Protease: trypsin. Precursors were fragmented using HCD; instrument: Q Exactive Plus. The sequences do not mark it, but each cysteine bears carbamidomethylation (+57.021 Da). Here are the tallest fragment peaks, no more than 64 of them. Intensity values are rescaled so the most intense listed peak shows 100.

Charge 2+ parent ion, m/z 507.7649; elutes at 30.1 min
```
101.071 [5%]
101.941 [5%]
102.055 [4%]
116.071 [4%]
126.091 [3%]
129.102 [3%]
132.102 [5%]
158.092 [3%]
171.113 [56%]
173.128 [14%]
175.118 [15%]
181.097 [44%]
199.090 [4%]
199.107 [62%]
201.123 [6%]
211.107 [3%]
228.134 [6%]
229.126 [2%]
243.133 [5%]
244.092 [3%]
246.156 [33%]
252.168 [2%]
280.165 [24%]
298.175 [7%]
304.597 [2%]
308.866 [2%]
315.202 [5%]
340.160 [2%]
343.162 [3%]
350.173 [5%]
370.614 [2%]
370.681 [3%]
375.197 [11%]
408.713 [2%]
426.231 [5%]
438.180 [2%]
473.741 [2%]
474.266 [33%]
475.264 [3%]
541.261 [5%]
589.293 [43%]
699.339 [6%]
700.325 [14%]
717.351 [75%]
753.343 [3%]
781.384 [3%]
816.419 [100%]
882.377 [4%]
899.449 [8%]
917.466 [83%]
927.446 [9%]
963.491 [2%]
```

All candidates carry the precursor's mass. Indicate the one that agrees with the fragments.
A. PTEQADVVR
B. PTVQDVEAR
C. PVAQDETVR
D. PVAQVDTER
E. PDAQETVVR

Choice B, PTVQDVEAR. b and y ions matched: 6 for A, 13 for B, 2 for C, 2 for D and 2 for E.

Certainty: very high, 99%
Fragment annotation: [(816.42, "y7"), (917.47, "y8"), (717.35, "y6"), (199.11, "b2"), (171.11, "a2"), (181.10, "b2-H2O"), (589.29, "y5"), (246.16, "y2"), (474.27, "y4"), (280.17, "b3-H2O"), (175.12, "y1"), (700.33, "y6-NH3"), (173.13, "internal TV-CO"), (375.20, "y3"), (899.45, "y8-H2O"), (298.18, "b3"), (201.12, "internal TV"), (699.34, "y6-H2O"), (228.13, "internal VQ"), (101.07, "immonium Q"), (541.26, "b5"), (426.23, "b4"), (350.17, "y6-H2O++"), (102.06, "immonium E"), (244.09, "internal QD"), (158.09, "y1-NH3"), (343.16, "internal VQD"), (408.71, "y7++"), (229.13, "y2-NH3")]